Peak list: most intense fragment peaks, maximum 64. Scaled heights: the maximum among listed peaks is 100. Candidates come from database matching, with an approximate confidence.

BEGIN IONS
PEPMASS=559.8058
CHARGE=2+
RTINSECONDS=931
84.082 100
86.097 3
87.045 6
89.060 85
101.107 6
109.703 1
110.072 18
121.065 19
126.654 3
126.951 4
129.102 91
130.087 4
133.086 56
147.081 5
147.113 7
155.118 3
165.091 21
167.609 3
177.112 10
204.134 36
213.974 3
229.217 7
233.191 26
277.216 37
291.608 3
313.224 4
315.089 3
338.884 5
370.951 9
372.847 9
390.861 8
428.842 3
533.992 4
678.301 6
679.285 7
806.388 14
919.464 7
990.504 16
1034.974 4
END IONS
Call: KAIKEESEGK - 0.99
Formula: C47H83N13O18 | Error: -0.8 ppm | Cleavages seen: 6 of 9 | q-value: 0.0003
Marked peaks:
- y1, 147.113
- y2, 204.134
- y6, 678.301
- y7, 806.388
- y8, 919.464
- y9, 990.504
- b3, 313.224
- y1-H2O, 129.102
- y1-NH3, 130.087
- a1, 101.107
- immonium K-NH3, 84.082
- immonium L/I, 86.097

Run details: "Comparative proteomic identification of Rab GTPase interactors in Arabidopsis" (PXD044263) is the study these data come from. The sample is from Arabidopsis thaliana. Enzyme: trypsin. Instrument for these spectra: Q Exactive.